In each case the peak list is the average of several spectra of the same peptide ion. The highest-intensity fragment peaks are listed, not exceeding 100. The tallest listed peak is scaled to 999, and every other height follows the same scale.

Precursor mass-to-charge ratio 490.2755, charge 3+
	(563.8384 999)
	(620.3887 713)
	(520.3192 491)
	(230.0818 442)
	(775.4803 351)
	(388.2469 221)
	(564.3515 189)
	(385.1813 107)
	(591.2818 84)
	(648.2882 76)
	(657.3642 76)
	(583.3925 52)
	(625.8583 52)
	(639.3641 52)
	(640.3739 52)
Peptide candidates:
  DNISLIRPAPSASK [0.90]
Modifications: none
Chemical formula: C63H109N19O21
Monoisotopic mass: 1467.8045 Da
Intensity explained: 70%
Fragment ions: [(230.0818, "b2"), (520.3192, "y10++"), (563.8384, "y11++"), (620.3887, "y12++"), (639.3641, "y7-H2O"), (657.3642, "y7")]

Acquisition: Organism: Zea mays. Fragmentation: CID.